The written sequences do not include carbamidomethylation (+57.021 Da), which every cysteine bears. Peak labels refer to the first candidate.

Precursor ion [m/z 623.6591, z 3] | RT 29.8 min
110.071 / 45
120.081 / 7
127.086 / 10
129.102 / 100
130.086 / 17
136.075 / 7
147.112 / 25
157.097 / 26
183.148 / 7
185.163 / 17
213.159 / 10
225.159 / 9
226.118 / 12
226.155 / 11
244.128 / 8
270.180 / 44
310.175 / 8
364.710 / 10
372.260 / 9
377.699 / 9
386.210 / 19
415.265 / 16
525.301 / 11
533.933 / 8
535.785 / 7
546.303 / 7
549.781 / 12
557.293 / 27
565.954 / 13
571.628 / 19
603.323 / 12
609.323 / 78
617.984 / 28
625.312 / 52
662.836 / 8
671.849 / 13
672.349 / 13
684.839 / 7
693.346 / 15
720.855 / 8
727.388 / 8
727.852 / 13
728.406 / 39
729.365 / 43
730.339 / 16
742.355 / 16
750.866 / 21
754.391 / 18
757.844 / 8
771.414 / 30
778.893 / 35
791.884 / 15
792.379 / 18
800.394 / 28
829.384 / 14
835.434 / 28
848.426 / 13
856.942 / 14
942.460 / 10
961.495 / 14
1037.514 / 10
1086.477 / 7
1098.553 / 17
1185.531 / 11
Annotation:
m/z 147.112: y1 +K
m/z 415.265: y3 +PK[+43.0058]
m/z 546.303: y4 +M
m/z 771.414: y6 +PQ
m/z 386.210: y6^2
m/z 693.346: y11^2
m/z 750.866: y12^2 +D
m/z 800.394: y13^2 +V
m/z 533.933: y13^3
m/z 856.942: y14^2 +I
m/z 571.628: y14^3
m/z 157.097: b2 +GV
m/z 270.180: b3 +I
m/z 727.388: b7
m/z 961.495: b9 +FS
m/z 1098.553: b10 +H
m/z 549.781: b10^2
m/z 727.852: b13^2 +PQM
m/z 130.086: y1-NH3
m/z 754.391: y6-NH3
m/z 377.699: y6-NH3^2
m/z 684.839: y11-NH3^2
m/z 742.355: y12-NH3^2
m/z 791.884: y13-NH3^2
m/z 848.426: y14-NH3^2
m/z 129.102: a2
m/z 617.984: precursor-NH3^3
m/z 185.163: int VI-CO
m/z 213.159: int VI
m/z 226.118: int PQ
m/z 244.128: int DK
m/z 625.312: int PQMPK[+43.0058]
m/z 110.071: immonium H
m/z 120.081: immonium F
m/z 792.379: y13-NH3^2 isotope
First choice: GVIVDKDFSHPQMPK[+43.0058]K - 0.90
Cleavages seen: 10 of 15
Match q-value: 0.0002
Organism: Homo sapiens
Order not fixed by the main ion series: G1-V2, K6-D7, F8-S9, P11-Q12, P14-K15

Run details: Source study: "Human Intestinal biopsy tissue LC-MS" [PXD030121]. Biological source: Homo sapiens. Sample conditions: material: colon biopsy tissue; clinical group: severe ulcerative colitis; treatment: none (no infliximab history). Digested with trypsin. Acquired on Orbitrap Exploris 480 with HCD.